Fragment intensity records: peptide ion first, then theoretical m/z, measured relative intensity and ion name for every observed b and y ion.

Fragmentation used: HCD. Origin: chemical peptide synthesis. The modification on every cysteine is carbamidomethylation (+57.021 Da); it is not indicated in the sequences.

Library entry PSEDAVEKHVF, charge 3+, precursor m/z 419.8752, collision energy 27
580.78 = 100% (y10++)
166.09 = 91% (y1+)
500.20 = 77% (b5+)
497.24 = 72% (b9++)
659.35 = 62% (y5+)
429.16 = 55% (b4+)
546.77 = 41% (b10++)
402.21 = 26% (y3+)
265.15 = 24% (y2+)
185.09 = 23% (b2+)
415.23 = 22% (y7++)
944.48 = 22% (y8+)
530.31 = 20% (y4+)
758.42 = 18% (y6+)
856.40 = 15% (b8+)
472.75 = 14% (y8++)
537.27 = 13% (y9++)
314.13 = 12% (b3+)
379.71 = 11% (y6++)
599.27 = 10% (b6+)
829.46 = 8% (y7+)
330.18 = 4% (y5++)
728.31 = 4% (b7+)